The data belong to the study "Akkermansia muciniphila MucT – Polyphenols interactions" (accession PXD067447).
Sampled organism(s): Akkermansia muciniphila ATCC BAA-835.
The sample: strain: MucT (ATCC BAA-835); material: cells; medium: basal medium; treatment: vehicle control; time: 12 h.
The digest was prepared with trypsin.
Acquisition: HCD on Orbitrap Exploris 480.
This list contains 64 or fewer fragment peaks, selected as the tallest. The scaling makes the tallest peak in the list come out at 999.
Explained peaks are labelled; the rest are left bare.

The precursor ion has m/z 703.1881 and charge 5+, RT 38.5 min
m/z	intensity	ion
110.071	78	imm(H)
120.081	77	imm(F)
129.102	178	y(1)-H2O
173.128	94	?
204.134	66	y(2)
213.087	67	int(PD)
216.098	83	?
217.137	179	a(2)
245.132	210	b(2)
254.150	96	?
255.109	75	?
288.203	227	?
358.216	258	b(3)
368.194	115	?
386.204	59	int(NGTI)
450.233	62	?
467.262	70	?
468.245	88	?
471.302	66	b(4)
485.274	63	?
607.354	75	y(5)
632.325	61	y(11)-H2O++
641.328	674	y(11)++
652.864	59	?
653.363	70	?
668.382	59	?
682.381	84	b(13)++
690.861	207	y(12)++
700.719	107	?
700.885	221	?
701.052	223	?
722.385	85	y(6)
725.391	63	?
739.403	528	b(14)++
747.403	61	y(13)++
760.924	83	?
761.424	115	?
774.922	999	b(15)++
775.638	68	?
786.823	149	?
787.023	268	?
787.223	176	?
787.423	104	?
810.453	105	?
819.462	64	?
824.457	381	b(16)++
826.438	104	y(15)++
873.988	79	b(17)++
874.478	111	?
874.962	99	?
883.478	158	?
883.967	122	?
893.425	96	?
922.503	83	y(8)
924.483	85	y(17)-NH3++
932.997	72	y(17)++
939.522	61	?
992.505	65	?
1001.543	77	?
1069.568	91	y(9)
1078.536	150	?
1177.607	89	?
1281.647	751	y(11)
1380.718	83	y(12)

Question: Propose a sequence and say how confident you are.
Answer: MLLIGKPAPHFSANAVVNGTIVPDFSLDQFKGK
Posterior probability: 0.90
Next best: none

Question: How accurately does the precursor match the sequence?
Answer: The error is +9.8 ppm, given a calculated m/z of 703.1812.

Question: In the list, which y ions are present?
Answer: y2, y5, y6, y8, y9, y11, y12, y13, y15 and y17.

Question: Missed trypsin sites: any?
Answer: The peptide has 1, after K31.

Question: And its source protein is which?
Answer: Alkyl hydroperoxide reductase/ Thiol specific antioxidant/ Mal allergen (Amuc_1321, B2UKM2), residues 1 to 33.